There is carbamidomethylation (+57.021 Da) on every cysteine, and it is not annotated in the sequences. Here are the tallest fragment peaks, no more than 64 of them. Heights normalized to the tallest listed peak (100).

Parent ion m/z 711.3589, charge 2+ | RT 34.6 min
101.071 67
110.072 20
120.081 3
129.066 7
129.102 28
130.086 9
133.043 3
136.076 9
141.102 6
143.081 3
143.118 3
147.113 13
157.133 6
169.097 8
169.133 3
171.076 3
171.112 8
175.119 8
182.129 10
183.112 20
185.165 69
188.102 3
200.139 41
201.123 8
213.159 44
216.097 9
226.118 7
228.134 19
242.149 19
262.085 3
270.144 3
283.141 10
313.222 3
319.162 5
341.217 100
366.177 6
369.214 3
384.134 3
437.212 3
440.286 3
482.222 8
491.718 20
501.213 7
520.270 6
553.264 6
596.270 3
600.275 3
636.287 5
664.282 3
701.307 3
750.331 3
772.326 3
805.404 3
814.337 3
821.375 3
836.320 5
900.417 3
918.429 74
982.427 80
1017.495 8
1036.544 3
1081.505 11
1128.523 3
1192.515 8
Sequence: VIQVPANM[Oxidation]AYGDK
Estimated confidence: 99%
PTMs: oxidation on M8
Elemental formula: C62H100N16O20S
Calculated mass: 1420.7021 Da
Precursor error: +0.8 ppm
Explained intensity: 79%
Bonds covered: 8 of 12
From protein: peptidylprolyl isomerase (PANT1444_LOCUS11802, A0A7S0EQA8)
Residues: 148-160
Species: Phaeocystis antarctica
Measured neutral mass: 1420.703 Da
Labelled peaks:
101.071 67 Imm-Q
110.072 20 unassigned
120.081 3 unassigned
129.066 7 unassigned
129.102 28 y1-H2O+
130.086 9 y1-NH3+
133.043 3 unassigned
136.076 9 Imm-Y
141.102 6 int PA-CO
143.081 3 unassigned
143.118 3 unassigned
147.113 13 y1+
157.133 6 unassigned
169.097 8 int PA
169.133 3 unassigned
171.076 3 unassigned
171.112 8 unassigned
175.119 8 unassigned
182.129 10 unassigned
183.112 20 unassigned
185.165 69 a2+
188.102 3 unassigned
200.139 41 int QV-CO
201.123 8 unassigned
213.159 44 b2+
216.097 9 unassigned
226.118 7 unassigned
228.134 19 int QV
242.149 19 int IQ
262.085 3 int NM[Oxidation]
270.144 3 unassigned
283.141 10 int PAN
313.222 3 a3+
319.162 5 y3+
341.217 100 b3+
366.177 6 unassigned
369.214 3 unassigned
384.134 3 unassigned
437.212 3 unassigned
440.286 3 b4+
482.222 8 y4+
491.718 20 y9++
501.213 7 int PANM[Oxidation]A
520.270 6 unassigned
553.264 6 y5+
596.270 3 y11-H2O++
600.275 3 unassigned
636.287 5 unassigned
664.282 3 unassigned
701.307 3 unassigned
750.331 3 unassigned
772.326 3 unassigned
805.404 3 unassigned
814.337 3 y7+
821.375 3 y8-CH4SO+
836.320 5 unassigned
900.417 3 unassigned
918.429 74 y9-CH4SO+
982.427 80 y9+
1017.495 8 y10-CH4SO+
1036.544 3 unassigned
1081.505 11 y10+
1128.523 3 unassigned
1192.515 8 y11-NH3+

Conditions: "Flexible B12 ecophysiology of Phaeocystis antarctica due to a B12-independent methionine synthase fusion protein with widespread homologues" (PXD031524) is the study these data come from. Sample species: Phaeocystis antarctica. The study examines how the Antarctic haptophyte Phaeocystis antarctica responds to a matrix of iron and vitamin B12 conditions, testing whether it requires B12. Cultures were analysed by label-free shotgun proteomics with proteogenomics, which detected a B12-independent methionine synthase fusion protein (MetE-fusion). Proteins were subjected to digestion with trypsin. MS instrument: Q Exactive.